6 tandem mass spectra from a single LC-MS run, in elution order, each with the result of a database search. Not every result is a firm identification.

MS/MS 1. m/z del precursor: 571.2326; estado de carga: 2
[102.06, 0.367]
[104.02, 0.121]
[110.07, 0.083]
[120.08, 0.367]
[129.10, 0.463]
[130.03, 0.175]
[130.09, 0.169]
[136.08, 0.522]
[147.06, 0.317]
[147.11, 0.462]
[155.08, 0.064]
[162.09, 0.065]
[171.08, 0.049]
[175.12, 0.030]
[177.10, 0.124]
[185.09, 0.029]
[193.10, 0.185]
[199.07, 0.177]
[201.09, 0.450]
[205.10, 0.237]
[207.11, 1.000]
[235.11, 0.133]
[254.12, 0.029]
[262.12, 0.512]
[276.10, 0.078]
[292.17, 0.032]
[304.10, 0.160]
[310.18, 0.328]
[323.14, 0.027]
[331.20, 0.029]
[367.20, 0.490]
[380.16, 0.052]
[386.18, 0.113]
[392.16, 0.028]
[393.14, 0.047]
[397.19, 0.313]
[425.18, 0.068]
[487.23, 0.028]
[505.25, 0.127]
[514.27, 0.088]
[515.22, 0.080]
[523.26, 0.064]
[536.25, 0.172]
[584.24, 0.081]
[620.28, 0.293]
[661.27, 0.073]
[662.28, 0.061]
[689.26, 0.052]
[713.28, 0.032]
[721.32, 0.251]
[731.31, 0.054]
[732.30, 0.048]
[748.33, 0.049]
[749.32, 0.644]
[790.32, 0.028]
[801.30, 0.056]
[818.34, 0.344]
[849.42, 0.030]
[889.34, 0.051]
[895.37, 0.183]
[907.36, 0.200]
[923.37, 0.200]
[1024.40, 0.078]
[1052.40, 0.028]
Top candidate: SFNRN[+0.9840]EC[+71.0371]EA, 80%; alternatively SFN[+0.9840]RNEC[+71.0371]EA, 5%
Localization is not certain.
Identified fragments, taking the likeliest candidate:
[102.06, 0.367] (imm(E))
[104.02, 0.121] (unknown)
[110.07, 0.083] (unknown)
[120.08, 0.367] (imm(F))
[129.10, 0.463] (unknown)
[130.03, 0.175] (unknown)
[130.09, 0.169] (unknown)
[136.08, 0.522] (unknown)
[147.06, 0.317] (unknown)
[147.11, 0.462] (unknown)
[155.08, 0.064] (unknown)
[162.09, 0.065] (unknown)
[171.08, 0.049] (unknown)
[175.12, 0.030] (unknown)
[177.10, 0.124] (unknown)
[185.09, 0.029] (unknown)
[193.10, 0.185] (unknown)
[199.07, 0.177] (unknown)
[201.09, 0.450] (y2-H2O)
[205.10, 0.237] (unknown)
[207.11, 1.000] (a2)
[235.11, 0.133] (b2)
[254.12, 0.029] (unknown)
[262.12, 0.512] (unknown)
[276.10, 0.078] (unknown)
[292.17, 0.032] (unknown)
[304.10, 0.160] (unknown)
[310.18, 0.328] (unknown)
[323.14, 0.027] (unknown)
[331.20, 0.029] (unknown)
[367.20, 0.490] (unknown)
[380.16, 0.052] (unknown)
[386.18, 0.113] (internal NRN[+0.9840])
[392.16, 0.028] (unknown)
[393.14, 0.047] (y3)
[397.19, 0.313] (unknown)
[425.18, 0.068] (unknown)
[487.23, 0.028] (unknown)
[505.25, 0.127] (b4)
[514.27, 0.088] (unknown)
[515.22, 0.080] (internal NRN[+0.9840]E)
[523.26, 0.064] (unknown)
[536.25, 0.172] (unknown)
[584.24, 0.081] (unknown)
[620.28, 0.293] (b5)
[661.27, 0.073] (unknown)
[662.28, 0.061] (unknown)
[689.26, 0.052] (unknown)
[713.28, 0.032] (unknown)
[721.32, 0.251] (a6)
[731.31, 0.054] (b6-H2O)
[732.30, 0.048] (b6-NH3)
[748.33, 0.049] (unknown)
[749.32, 0.644] (b6)
[790.32, 0.028] (unknown)
[801.30, 0.056] (unknown)
[818.34, 0.344] (unknown)
[849.42, 0.030] (unknown)
[889.34, 0.051] (y7-H2O)
[895.37, 0.183] (a7)
[907.36, 0.200] (y7)
[923.37, 0.200] (b7)
[1024.40, 0.078] (unknown)
[1052.40, 0.028] (b8)

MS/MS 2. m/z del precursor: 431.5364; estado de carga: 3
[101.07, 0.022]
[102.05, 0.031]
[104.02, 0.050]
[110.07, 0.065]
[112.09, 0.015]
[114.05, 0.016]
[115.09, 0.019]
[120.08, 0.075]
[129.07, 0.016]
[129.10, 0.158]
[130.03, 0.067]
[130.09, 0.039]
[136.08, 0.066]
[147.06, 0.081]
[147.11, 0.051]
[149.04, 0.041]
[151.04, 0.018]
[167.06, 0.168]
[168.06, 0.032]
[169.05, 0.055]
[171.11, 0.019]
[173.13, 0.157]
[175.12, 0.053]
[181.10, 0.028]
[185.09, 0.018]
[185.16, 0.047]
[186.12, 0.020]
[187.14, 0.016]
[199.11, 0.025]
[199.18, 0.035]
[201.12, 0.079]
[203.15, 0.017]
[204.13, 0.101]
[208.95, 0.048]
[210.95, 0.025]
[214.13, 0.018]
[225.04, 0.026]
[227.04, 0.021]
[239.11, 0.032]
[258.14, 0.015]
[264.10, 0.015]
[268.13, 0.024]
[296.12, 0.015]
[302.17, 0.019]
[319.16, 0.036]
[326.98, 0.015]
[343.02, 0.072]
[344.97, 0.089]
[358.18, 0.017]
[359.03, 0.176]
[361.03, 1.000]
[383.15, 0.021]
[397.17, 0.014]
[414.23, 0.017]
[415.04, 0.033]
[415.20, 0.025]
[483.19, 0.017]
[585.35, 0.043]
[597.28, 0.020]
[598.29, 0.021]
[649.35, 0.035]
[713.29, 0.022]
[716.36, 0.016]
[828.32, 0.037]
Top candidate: IITHN[+0.9840]GYC[+71.0371]DGK, 45%; alternatively LITHN[+0.9840]GYC[+71.0371]DGK, 45%
Mass alone cannot separate the I and L versions.
Identified fragments, taking the likeliest candidate:
[101.07, 0.022] (unknown)
[102.05, 0.031] (unknown)
[104.02, 0.050] (unknown)
[110.07, 0.065] (imm(H))
[112.09, 0.015] (unknown)
[114.05, 0.016] (unknown)
[115.09, 0.019] (unknown)
[120.08, 0.075] (unknown)
[129.07, 0.016] (unknown)
[129.10, 0.158] (y1-H2O)
[130.03, 0.067] (unknown)
[130.09, 0.039] (y1-NH3)
[136.08, 0.066] (imm(Y))
[147.06, 0.081] (unknown)
[147.11, 0.051] (y1)
[149.04, 0.041] (unknown)
[151.04, 0.018] (unknown)
[167.06, 0.168] (unknown)
[168.06, 0.032] (unknown)
[169.05, 0.055] (unknown)
[171.11, 0.019] (unknown)
[173.13, 0.157] (unknown)
[175.12, 0.053] (unknown)
[181.10, 0.028] (unknown)
[185.09, 0.018] (unknown)
[185.16, 0.047] (unknown)
[186.12, 0.020] (y2-H2O)
[187.14, 0.016] (unknown)
[199.11, 0.025] (unknown)
[199.18, 0.035] (a2)
[201.12, 0.079] (unknown)
[203.15, 0.017] (unknown)
[204.13, 0.101] (y2)
[208.95, 0.048] (unknown)
[210.95, 0.025] (unknown)
[214.13, 0.018] (unknown)
[225.04, 0.026] (unknown)
[227.04, 0.021] (unknown)
[239.11, 0.032] (unknown)
[258.14, 0.015] (unknown)
[264.10, 0.015] (unknown)
[268.13, 0.024] (unknown)
[296.12, 0.015] (unknown)
[302.17, 0.019] (unknown)
[319.16, 0.036] (y3)
[326.98, 0.015] (unknown)
[343.02, 0.072] (unknown)
[344.97, 0.089] (unknown)
[358.18, 0.017] (unknown)
[359.03, 0.176] (unknown)
[361.03, 1.000] (unknown)
[383.15, 0.021] (unknown)
[397.17, 0.014] (unknown)
[414.23, 0.017] (unknown)
[415.04, 0.033] (unknown)
[415.20, 0.025] (unknown)
[483.19, 0.017] (y8²⁺)
[585.35, 0.043] (unknown)
[597.28, 0.020] (unknown)
[598.29, 0.021] (unknown)
[649.35, 0.035] (unknown)
[713.29, 0.022] (y6)
[716.36, 0.016] (unknown)
[828.32, 0.037] (y7)

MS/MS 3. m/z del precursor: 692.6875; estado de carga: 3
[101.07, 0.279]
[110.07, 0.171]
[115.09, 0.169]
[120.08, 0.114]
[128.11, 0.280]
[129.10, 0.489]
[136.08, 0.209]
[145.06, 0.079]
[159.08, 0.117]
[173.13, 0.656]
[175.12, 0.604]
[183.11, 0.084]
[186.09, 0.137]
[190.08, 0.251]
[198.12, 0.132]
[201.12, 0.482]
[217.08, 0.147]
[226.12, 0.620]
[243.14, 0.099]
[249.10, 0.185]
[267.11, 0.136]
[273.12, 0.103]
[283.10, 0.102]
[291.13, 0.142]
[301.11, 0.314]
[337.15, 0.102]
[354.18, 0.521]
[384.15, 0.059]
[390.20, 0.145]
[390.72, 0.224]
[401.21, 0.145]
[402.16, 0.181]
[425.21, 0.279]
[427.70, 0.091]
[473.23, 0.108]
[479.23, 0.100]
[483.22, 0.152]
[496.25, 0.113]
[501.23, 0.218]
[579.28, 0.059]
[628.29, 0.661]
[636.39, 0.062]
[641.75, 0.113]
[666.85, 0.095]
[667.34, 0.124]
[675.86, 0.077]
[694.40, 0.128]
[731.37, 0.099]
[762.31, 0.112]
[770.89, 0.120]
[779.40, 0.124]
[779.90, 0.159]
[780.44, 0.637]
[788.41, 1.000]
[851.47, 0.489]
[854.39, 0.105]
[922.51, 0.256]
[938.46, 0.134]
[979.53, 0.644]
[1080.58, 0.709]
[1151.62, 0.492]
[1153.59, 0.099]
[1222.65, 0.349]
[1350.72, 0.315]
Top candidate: VTN[+0.9840]GQPQQAATGAASGGYIKR, 95%
Precursor mass error: +0.5 ppm; Matched intensity: 71%; Species: Sus scrofa; Residues the ladder does not order: V1-T2, N3-Q5, P6-Q7, S15-K20
Identified fragments:
[101.07, 0.279] (imm(Q))
[110.07, 0.171] (unknown)
[115.09, 0.169] (unknown)
[120.08, 0.114] (unknown)
[128.11, 0.280] (unknown)
[129.10, 0.489] (unknown)
[136.08, 0.209] (imm(Y))
[145.06, 0.079] (internal SG)
[159.08, 0.117] (internal TG)
[173.13, 0.656] (a2)
[175.12, 0.604] (y1)
[183.11, 0.084] (b2-H2O)
[186.09, 0.137] (internal GQ)
[190.08, 0.251] (unknown)
[198.12, 0.132] (internal QP-CO)
[201.12, 0.482] (b2)
[217.08, 0.147] (internal TN[+0.9840])
[226.12, 0.620] (internal QP)
[243.14, 0.099] (unknown)
[249.10, 0.185] (unknown)
[267.11, 0.136] (unknown)
[273.12, 0.103] (internal ASGG)
[283.10, 0.102] (unknown)
[291.13, 0.142] (unknown)
[301.11, 0.314] (internal N[+0.9840]GQ)
[337.15, 0.102] (unknown)
[354.18, 0.521] (internal QPQ)
[384.15, 0.059] (unknown)
[390.20, 0.145] (unknown)
[390.72, 0.224] (y7²⁺)
[401.21, 0.145] (unknown)
[402.16, 0.181] (internal TN[+0.9840]GQ)
[425.21, 0.279] (internal PQQA)
[427.70, 0.091] (unknown)
[473.23, 0.108] (a5)
[479.23, 0.100] (unknown)
[483.22, 0.152] (b5-H2O)
[496.25, 0.113] (unknown)
[501.23, 0.218] (b5)
[579.28, 0.059] (unknown)
[628.29, 0.661] (unknown)
[636.39, 0.062] (unknown)
[641.75, 0.113] (unknown)
[666.85, 0.095] (y14-H2O²⁺)
[667.34, 0.124] (y14-NH3²⁺)
[675.86, 0.077] (y14²⁺)
[694.40, 0.128] (unknown)
[731.37, 0.099] (y15-NH3²⁺)
[762.31, 0.112] (unknown)
[770.89, 0.120] (unknown)
[779.40, 0.124] (unknown)
[779.90, 0.159] (y16-NH3²⁺)
[780.44, 0.637] (y7)
[788.41, 1.000] (y16²⁺)
[851.47, 0.489] (y8)
[854.39, 0.105] (unknown)
[922.51, 0.256] (y9)
[938.46, 0.134] (y19²⁺)
[979.53, 0.644] (y10)
[1080.58, 0.709] (y11)
[1151.62, 0.492] (y12)
[1153.59, 0.099] (unknown)
[1222.65, 0.349] (y13)
[1350.72, 0.315] (y14)

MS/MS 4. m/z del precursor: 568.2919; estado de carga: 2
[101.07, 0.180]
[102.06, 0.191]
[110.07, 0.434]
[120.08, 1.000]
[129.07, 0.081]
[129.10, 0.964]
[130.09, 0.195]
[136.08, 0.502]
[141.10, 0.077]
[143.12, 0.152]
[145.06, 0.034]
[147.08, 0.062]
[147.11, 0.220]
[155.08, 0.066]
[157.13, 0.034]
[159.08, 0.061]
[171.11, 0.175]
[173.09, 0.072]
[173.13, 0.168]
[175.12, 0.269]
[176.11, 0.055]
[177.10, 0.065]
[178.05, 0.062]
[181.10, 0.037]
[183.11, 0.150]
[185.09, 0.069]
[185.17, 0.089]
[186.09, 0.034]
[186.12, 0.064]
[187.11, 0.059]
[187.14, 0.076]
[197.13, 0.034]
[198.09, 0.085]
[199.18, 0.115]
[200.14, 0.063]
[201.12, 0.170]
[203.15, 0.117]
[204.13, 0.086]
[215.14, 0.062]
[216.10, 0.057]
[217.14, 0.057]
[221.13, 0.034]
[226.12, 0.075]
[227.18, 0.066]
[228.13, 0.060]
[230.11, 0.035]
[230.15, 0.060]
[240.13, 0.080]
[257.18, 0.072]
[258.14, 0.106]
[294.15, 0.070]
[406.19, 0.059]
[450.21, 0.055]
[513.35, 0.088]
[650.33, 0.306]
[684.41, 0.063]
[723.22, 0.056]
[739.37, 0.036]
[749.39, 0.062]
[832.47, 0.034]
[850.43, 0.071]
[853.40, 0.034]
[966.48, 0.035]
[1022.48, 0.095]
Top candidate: LGDTVSITC[+71.0371]R, 90%
Identified fragments:
[101.07, 0.180] (unknown)
[102.06, 0.191] (unknown)
[110.07, 0.434] (unknown)
[120.08, 1.000] (unknown)
[129.07, 0.081] (unknown)
[129.10, 0.964] (unknown)
[130.09, 0.195] (unknown)
[136.08, 0.502] (unknown)
[141.10, 0.077] (unknown)
[143.12, 0.152] (a2)
[145.06, 0.034] (unknown)
[147.08, 0.062] (unknown)
[147.11, 0.220] (unknown)
[155.08, 0.066] (unknown)
[157.13, 0.034] (unknown)
[159.08, 0.061] (unknown)
[171.11, 0.175] (b2)
[173.09, 0.072] (unknown)
[173.13, 0.168] (unknown)
[175.12, 0.269] (y1)
[176.11, 0.055] (unknown)
[177.10, 0.065] (unknown)
[178.05, 0.062] (unknown)
[181.10, 0.037] (unknown)
[183.11, 0.150] (unknown)
[185.09, 0.069] (unknown)
[185.17, 0.089] (unknown)
[186.09, 0.034] (unknown)
[186.12, 0.064] (unknown)
[187.11, 0.059] (unknown)
[187.14, 0.076] (unknown)
[197.13, 0.034] (unknown)
[198.09, 0.085] (unknown)
[199.18, 0.115] (unknown)
[200.14, 0.063] (unknown)
[201.12, 0.170] (unknown)
[203.15, 0.117] (unknown)
[204.13, 0.086] (unknown)
[215.14, 0.062] (unknown)
[216.10, 0.057] (unknown)
[217.14, 0.057] (unknown)
[221.13, 0.034] (unknown)
[226.12, 0.075] (unknown)
[227.18, 0.066] (unknown)
[228.13, 0.060] (unknown)
[230.11, 0.035] (unknown)
[230.15, 0.060] (unknown)
[240.13, 0.080] (unknown)
[257.18, 0.072] (unknown)
[258.14, 0.106] (a3)
[294.15, 0.070] (unknown)
[406.19, 0.059] (unknown)
[450.21, 0.055] (y3)
[513.35, 0.088] (unknown)
[650.33, 0.306] (y5)
[684.41, 0.063] (unknown)
[723.22, 0.056] (unknown)
[739.37, 0.036] (unknown)
[749.39, 0.062] (y6)
[832.47, 0.034] (unknown)
[850.43, 0.071] (y7)
[853.40, 0.034] (unknown)
[966.48, 0.035] (unknown)
[1022.48, 0.095] (y9)

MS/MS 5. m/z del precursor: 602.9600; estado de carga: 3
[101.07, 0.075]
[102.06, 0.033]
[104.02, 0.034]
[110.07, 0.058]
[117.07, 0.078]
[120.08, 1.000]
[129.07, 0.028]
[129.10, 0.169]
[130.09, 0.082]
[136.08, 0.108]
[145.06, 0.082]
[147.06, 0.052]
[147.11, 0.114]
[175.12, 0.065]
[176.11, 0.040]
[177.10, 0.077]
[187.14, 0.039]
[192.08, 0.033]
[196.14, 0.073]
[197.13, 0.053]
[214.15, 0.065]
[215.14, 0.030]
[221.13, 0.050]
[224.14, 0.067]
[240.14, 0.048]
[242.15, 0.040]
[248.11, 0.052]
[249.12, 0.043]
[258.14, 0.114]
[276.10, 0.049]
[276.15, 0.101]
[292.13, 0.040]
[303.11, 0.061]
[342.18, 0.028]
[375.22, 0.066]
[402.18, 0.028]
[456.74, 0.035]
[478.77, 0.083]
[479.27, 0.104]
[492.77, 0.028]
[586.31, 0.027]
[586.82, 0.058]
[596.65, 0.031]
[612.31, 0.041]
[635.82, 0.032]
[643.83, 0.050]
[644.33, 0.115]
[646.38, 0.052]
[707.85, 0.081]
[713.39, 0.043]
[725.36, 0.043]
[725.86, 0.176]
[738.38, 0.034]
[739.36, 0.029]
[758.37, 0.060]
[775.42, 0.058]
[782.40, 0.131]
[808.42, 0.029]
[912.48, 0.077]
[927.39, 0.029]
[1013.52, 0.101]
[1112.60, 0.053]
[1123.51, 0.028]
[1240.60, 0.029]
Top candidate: SGFTC[+71.0371]QVTHEGTIVEK, 90%
Identified fragments:
[101.07, 0.075] (imm(Q))
[102.06, 0.033] (imm(E))
[104.02, 0.034] (unknown)
[110.07, 0.058] (imm(H))
[117.07, 0.078] (a2)
[120.08, 1.000] (imm(F))
[129.07, 0.028] (unknown)
[129.10, 0.169] (y1-H2O)
[130.09, 0.082] (y1-NH3)
[136.08, 0.108] (unknown)
[145.06, 0.082] (b2)
[147.06, 0.052] (unknown)
[147.11, 0.114] (y1)
[175.12, 0.065] (unknown)
[176.11, 0.040] (unknown)
[177.10, 0.077] (unknown)
[187.14, 0.039] (internal TI-CO)
[192.08, 0.033] (unknown)
[196.14, 0.073] (unknown)
[197.13, 0.053] (internal TI-H2O)
[214.15, 0.065] (unknown)
[215.14, 0.030] (internal TI)
[221.13, 0.050] (internal FT-CO)
[224.14, 0.067] (unknown)
[240.14, 0.048] (unknown)
[242.15, 0.040] (unknown)
[248.11, 0.052] (internal TC[+71.0371]-CO)
[249.12, 0.043] (internal FT)
[258.14, 0.114] (y2-H2O)
[276.10, 0.049] (internal TC[+71.0371])
[276.15, 0.101] (y2)
[292.13, 0.040] (b3)
[303.11, 0.061] (internal C[+71.0371]Q)
[342.18, 0.028] (unknown)
[375.22, 0.066] (y3)
[402.18, 0.028] (internal C[+71.0371]QV)
[456.74, 0.035] (y8²⁺)
[478.77, 0.083] (unknown)
[479.27, 0.104] (unknown)
[492.77, 0.028] (unknown)
[586.31, 0.027] (unknown)
[586.82, 0.058] (unknown)
[596.65, 0.031] (unknown)
[612.31, 0.041] (y11-NH3²⁺)
[635.82, 0.032] (unknown)
[643.83, 0.050] (unknown)
[644.33, 0.115] (unknown)
[646.38, 0.052] (y6)
[707.85, 0.081] (y12²⁺)
[713.39, 0.043] (unknown)
[725.36, 0.043] (unknown)
[725.86, 0.176] (unknown)
[738.38, 0.034] (unknown)
[739.36, 0.029] (unknown)
[758.37, 0.060] (y13²⁺)
[775.42, 0.058] (y7)
[782.40, 0.131] (unknown)
[808.42, 0.029] (unknown)
[912.48, 0.077] (y8)
[927.39, 0.029] (unknown)
[1013.52, 0.101] (y9)
[1112.60, 0.053] (unknown)
[1123.51, 0.028] (unknown)
[1240.60, 0.029] (unknown)

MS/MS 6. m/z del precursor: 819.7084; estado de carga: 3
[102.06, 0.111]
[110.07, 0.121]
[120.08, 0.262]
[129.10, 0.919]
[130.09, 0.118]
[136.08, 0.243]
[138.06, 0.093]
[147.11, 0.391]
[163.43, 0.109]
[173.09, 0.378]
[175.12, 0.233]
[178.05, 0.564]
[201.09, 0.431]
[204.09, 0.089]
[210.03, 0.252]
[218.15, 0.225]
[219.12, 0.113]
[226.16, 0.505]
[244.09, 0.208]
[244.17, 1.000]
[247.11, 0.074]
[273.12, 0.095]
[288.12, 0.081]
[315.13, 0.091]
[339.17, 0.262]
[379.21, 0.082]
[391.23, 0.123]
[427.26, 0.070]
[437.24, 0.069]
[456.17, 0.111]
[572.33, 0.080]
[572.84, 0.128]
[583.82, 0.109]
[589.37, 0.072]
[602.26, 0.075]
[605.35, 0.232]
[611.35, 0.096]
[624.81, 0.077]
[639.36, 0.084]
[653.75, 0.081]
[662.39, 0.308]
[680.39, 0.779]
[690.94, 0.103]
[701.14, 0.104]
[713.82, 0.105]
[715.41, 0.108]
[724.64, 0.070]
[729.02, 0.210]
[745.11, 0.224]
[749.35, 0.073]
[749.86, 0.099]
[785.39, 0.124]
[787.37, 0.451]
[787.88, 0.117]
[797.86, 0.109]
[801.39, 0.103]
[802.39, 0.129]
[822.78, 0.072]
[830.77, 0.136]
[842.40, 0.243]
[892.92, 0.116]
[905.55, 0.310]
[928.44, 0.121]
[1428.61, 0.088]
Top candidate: AETGNEATDATDDSC[+71.0371]PKPPEIPK, 90%
Identified fragments:
[102.06, 0.111] (imm(E))
[110.07, 0.121] (unknown)
[120.08, 0.262] (unknown)
[129.10, 0.919] (y1-H2O)
[130.09, 0.118] (y1-NH3)
[136.08, 0.243] (unknown)
[138.06, 0.093] (unknown)
[147.11, 0.391] (y1)
[163.43, 0.109] (unknown)
[173.09, 0.378] (a2)
[175.12, 0.233] (unknown)
[178.05, 0.564] (unknown)
[201.09, 0.431] (b2)
[204.09, 0.089] (unknown)
[210.03, 0.252] (unknown)
[218.15, 0.225] (unknown)
[219.12, 0.113] (unknown)
[226.16, 0.505] (y2-H2O)
[244.09, 0.208] (unknown)
[244.17, 1.000] (y2)
[247.11, 0.074] (unknown)
[273.12, 0.095] (internal TGN)
[288.12, 0.081] (internal ETG)
[315.13, 0.091] (internal NEA)
[339.17, 0.262] (unknown)
[379.21, 0.082] (unknown)
[391.23, 0.123] (unknown)
[427.26, 0.070] (unknown)
[437.24, 0.069] (internal PPEI)
[456.17, 0.111] (b5-NH3)
[572.33, 0.080] (unknown)
[572.84, 0.128] (unknown)
[583.82, 0.109] (y10²⁺)
[589.37, 0.072] (unknown)
[602.26, 0.075] (unknown)
[605.35, 0.232] (unknown)
[611.35, 0.096] (unknown)
[624.81, 0.077] (unknown)
[639.36, 0.084] (unknown)
[653.75, 0.081] (unknown)
[662.39, 0.308] (y6-H2O)
[680.39, 0.779] (y6)
[690.94, 0.103] (unknown)
[701.14, 0.104] (unknown)
[713.82, 0.105] (unknown)
[715.41, 0.108] (unknown)
[724.64, 0.070] (unknown)
[729.02, 0.210] (unknown)
[745.11, 0.224] (unknown)
[749.35, 0.073] (unknown)
[749.86, 0.099] (unknown)
[785.39, 0.124] (unknown)
[787.37, 0.451] (unknown)
[787.88, 0.117] (unknown)
[797.86, 0.109] (unknown)
[801.39, 0.103] (unknown)
[802.39, 0.129] (unknown)
[822.78, 0.072] (unknown)
[830.77, 0.136] (unknown)
[842.40, 0.243] (y15²⁺)
[892.92, 0.116] (y16²⁺)
[905.55, 0.310] (y8)
[928.44, 0.121] (y17²⁺)
[1428.61, 0.088] (unknown)

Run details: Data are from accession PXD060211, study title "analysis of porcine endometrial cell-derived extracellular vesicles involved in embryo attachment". Species of origin: Sus scrofa domesticus. The sample: strain: primary endometrial cells; material: extracellular vesicles from cell culture medium; medium: DMEM without fetal bovine serum. Proteolytic enzyme: trypsin. Spectra were acquired on Q Exactive.